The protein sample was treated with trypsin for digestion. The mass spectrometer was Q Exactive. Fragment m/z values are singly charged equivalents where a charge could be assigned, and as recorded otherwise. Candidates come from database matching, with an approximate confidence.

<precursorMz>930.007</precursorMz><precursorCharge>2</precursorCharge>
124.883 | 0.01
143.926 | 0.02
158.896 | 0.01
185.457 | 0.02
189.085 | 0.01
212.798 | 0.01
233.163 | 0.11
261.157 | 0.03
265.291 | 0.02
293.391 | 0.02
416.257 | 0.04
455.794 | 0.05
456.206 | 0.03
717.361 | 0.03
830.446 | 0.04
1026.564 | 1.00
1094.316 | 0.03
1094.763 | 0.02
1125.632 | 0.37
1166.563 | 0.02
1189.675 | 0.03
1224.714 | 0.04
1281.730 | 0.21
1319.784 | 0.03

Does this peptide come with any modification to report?
No, there is none to report.

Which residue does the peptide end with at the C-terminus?
R = arginine.

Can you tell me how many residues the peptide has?
Its length is 16 residues.

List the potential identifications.
* IFSTEGVVPVLWDQLR | firm, 99%

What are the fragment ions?
189.085 -> internal ST, 233.163 -> a(2), 261.157 -> b(2), 416.257 -> y(3), 717.361 -> y(5), 830.446 -> y(6), 1026.564 -> y(8), 1125.632 -> y(9), 1281.730 -> y(11)

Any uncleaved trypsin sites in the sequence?
The peptide contains none.